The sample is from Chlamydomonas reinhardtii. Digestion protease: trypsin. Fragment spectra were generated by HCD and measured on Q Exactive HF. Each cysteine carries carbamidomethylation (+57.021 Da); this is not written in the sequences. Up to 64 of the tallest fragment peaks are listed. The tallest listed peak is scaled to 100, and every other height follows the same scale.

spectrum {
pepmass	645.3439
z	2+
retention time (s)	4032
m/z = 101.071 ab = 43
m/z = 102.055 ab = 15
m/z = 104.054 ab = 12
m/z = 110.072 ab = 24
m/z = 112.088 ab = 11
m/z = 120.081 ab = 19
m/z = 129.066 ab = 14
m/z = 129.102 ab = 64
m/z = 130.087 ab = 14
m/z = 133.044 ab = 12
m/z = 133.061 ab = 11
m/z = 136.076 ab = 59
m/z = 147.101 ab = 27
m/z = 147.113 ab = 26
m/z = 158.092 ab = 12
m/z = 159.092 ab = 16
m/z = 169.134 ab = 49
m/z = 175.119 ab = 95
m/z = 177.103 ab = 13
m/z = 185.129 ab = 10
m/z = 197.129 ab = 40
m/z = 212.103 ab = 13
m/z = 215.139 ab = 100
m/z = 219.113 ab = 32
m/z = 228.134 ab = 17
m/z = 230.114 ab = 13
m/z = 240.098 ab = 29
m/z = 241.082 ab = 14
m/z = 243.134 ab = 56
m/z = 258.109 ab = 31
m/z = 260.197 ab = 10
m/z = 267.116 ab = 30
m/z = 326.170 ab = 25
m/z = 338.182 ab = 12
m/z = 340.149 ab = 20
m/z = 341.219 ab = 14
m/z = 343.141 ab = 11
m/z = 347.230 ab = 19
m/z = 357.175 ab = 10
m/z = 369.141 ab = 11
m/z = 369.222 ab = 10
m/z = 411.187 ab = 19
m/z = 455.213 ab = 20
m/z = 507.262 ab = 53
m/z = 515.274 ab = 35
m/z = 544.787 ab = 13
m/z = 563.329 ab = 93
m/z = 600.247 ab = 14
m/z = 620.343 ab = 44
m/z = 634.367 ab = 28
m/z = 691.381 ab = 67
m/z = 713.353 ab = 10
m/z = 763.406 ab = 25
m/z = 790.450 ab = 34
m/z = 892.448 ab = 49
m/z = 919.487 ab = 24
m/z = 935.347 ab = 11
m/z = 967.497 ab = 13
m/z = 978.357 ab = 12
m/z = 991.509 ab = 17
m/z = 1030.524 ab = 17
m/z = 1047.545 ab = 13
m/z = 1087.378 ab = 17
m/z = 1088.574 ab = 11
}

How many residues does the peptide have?
It contains 11 residues.

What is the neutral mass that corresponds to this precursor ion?
The expression (m/z − 1.00728) × 2 evaluates to 1288.673 Da.

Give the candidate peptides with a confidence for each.
1. LEQEVALCSIK (prob. 0.99)

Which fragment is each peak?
{"Imm-Q": 101.071, "Imm-E": 102.055, "y1-H2O": 129.102, "y1-NH3": 130.087, "Imm-C(cam)": 133.044, "y1": 147.113, "a2": 215.139, "b2": 243.134, "y2": 260.197, "y3": 347.230, "QEV internal": 357.175, "y4": 507.262, "y9-H2O++": 515.274, "y5": 620.343, "y6": 691.381, "y7": 790.450, "y8": 919.487, "y9-NH3": 1030.524, "y9": 1047.545}

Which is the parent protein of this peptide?
AAA+ ATPase domain-containing protein (CHLRE_16g685450v5, A0A2K3CUR8), residues 3034 to 3044.

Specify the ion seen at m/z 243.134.
It is b2 at m/z 243.134: the first 2 residues (LE), charge 1+.

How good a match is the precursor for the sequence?
From the calculated m/z, 645.3421, an error of +2.8 ppm follows.